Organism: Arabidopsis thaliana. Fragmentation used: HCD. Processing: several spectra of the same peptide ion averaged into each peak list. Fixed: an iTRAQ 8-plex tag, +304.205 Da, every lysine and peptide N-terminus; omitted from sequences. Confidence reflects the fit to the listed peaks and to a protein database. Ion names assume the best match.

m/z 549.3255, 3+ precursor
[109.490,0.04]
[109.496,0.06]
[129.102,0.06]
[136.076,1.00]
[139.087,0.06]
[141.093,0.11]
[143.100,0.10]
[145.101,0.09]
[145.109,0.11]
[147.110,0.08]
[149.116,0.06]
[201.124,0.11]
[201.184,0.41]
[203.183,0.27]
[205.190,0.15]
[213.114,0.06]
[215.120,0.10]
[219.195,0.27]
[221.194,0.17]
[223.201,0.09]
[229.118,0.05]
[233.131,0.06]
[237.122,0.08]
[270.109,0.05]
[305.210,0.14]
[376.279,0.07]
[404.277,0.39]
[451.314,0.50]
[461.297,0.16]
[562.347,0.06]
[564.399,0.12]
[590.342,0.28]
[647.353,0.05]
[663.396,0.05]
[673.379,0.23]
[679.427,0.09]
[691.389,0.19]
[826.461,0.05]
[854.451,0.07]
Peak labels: 136.08 = immonium Y, 201.12 = internal LD-CO, 229.12 = internal LD, 305.21 = whole tag, 376.28 = a1, 404.28 = b1, 451.31 = y1, 461.30 = b2, 562.35 = a3, 564.40 = y2, 590.34 = b3, 663.40 = a4, 673.38 = b4-H2O, 679.43 = y3, 691.39 = b4, 826.46 = a5, 854.45 = b5
Rank 1: VGETYLDLK 0.99
PTMs: only the fixed ones
Molecular formula: C61[13C]14H124N16[15N]2O22
Monoisotopic mass: 1644.9548 Da
Intensity explained: 59%
Order not shown by the fragments: none